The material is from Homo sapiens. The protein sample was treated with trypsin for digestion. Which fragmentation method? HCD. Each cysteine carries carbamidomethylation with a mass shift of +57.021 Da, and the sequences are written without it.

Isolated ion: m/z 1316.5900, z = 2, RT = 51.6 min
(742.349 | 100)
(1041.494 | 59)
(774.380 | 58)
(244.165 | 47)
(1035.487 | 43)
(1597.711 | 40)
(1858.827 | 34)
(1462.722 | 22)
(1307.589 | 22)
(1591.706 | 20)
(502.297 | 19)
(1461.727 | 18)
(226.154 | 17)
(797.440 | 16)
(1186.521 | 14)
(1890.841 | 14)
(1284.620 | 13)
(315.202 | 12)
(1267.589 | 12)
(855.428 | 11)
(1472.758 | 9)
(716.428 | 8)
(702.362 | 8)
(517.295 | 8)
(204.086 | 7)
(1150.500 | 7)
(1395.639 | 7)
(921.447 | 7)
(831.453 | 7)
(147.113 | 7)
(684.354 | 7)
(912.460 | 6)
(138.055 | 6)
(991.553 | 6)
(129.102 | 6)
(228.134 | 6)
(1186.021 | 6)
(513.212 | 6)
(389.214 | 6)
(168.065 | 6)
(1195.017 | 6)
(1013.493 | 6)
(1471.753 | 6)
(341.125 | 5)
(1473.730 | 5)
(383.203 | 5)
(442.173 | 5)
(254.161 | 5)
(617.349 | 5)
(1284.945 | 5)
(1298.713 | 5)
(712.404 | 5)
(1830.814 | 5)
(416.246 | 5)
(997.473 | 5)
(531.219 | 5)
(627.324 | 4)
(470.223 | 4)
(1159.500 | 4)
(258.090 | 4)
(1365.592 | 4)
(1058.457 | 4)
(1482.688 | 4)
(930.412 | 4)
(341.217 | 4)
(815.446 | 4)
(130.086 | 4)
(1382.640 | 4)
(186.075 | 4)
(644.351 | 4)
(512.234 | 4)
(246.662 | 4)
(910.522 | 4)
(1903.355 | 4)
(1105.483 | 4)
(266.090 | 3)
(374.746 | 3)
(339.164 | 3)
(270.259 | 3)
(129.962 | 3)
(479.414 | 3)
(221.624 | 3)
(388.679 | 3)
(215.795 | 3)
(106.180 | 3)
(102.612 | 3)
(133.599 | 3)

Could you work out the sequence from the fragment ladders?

In neutral form, the 2+ precursor at m/z 1316.5900 has a mass of 2631.165 Da.

Beginning at water plus a proton (19.018), read the y ions from the C-terminus:
y1 147.113: +128.095 = K
y2 244.165: +97.052 = P
y3 315.202: +71.037 = A
y4 416.246: +101.044 = T
y5 517.295: +101.049 = T
y7 774.380: +257.085 = a gap that may be C(+57.02) + P, or E + Q (this step gives no order)
y8 921.447: +147.067 = F
y(n) 1035.487: +114.040 = maybe N, or G + G
y(n) 1150.500: +115.013 = maybe D
y(n) 1365.592: +215.092 = a gap that may be N + T, or Q + S (this step gives no order)
y(n) 1591.706: +226.114 = a gap that may be E + P (this step gives no order)
y(n) 1890.841: +299.135 = an unassigned stretch
Step from the final y ion to the whole peptide (MH+): 741.33 = an unassigned stretch

b ladder from the N-terminus, baseline proton = 1.007:
b2 254.161: +253.154 = a gap that may be P + R (this step gives no order)
b3 383.203: +129.042 = E
b5 627.324: +244.121 = a gap that may be F + P, or L/I + M (this step gives no order)
b6 742.349: +115.025 = D
b7 855.428: +113.079 = L/I
b8 912.460: +57.032 = G
b9 1041.494: +129.034 = E
b11 1267.589: +226.095 = a gap that may be E + P (this step gives no order)
b12 1395.639: +128.050 = Q
b13 1482.688: +87.049 = S
b14 1597.711: +115.023 = maybe D
b(n) 1858.827: +261.116 = a gap that may be F + N (this step gives no order)

That gives <253.154>E<244.121>DLGE<226.095>QS<115.023><114.040>F<257.085>TTAPK; these steps do not settle the rest. L stands for leucine or isoleucine, which have the same mass.

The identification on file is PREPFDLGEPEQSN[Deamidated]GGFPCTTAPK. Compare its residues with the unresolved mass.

PR accounts for the 253.154 gap (calc. 253.154).
PF accounts for the 244.121 gap (calc. 244.121).
PE accounts for the 226.095 gap (calc. 226.095).
N[Deamidated] accounts for the 115.023 gap (calc. 115.027).
GG accounts for the 114.040 gap (calc. 114.043).
PC[Carbamidomethyl] accounts for the 257.085 gap (calc. 257.083).
Calculated mass 2631.191 Da; observed 2631.165 Da.

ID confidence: strong
Ions assigned:
y1: 147.113
y2: 244.165
y3: 315.202
y4: 416.246
y5: 517.295
y7: 774.380
y8: 921.447
y10: 1035.487
y11: 1150.500
y13: 1365.592
y15: 1591.706
y18: 1890.841
b2: 254.161
b3: 383.203
b5: 627.324
b6: 742.349
b7: 855.428
b8: 912.460
b9: 1041.494
b11: 1267.589
b12: 1395.639
b13: 1482.688
b14: 1597.711
b17: 1858.827
b19^2+: 1058.457
b21^2+: 1159.500
b22^2+: 1195.017
y1-H2O: 129.102
y1-NH3: 130.086
y2-H2O: 226.154
b22-H2O^2+: 1186.021
b22-NH3^2+: 1186.521
a17: 1830.814
prec-H2O^2+: 1307.589
int PC: 258.090
int PCTTA: 531.219